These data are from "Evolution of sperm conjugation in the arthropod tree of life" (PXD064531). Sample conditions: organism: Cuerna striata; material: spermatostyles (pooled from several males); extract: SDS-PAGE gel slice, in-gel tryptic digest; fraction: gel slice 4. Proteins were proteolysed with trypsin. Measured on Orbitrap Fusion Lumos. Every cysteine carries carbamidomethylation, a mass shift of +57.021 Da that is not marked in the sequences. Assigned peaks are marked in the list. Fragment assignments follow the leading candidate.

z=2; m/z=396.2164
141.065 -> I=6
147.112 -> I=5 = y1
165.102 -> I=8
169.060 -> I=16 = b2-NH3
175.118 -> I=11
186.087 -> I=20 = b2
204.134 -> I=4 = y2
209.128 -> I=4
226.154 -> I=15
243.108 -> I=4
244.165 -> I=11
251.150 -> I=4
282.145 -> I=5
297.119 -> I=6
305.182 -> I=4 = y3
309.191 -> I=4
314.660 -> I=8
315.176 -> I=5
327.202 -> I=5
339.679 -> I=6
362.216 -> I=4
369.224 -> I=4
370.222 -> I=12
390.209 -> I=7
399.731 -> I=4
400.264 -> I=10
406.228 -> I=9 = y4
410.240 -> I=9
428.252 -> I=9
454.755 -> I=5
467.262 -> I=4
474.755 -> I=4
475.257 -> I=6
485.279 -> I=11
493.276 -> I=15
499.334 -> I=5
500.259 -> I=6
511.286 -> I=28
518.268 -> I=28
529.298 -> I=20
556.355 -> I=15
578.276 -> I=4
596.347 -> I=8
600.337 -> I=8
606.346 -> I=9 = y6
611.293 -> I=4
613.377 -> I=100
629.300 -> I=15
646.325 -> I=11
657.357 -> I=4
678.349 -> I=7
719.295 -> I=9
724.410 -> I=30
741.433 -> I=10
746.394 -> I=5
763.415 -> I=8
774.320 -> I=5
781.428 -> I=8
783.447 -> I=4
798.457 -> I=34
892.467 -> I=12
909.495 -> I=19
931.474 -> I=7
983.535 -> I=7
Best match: ANSLTTGK
Confidence: good, 90%
Not ruled out: none
Modified residues: none | Mass error: -0.3 ppm | Matched intensity: 10% | Cleavages seen: 5 of 7 | Neutral mass: 790.418 Da | Order not fixed by the main ion series: A1-N2, S3-L4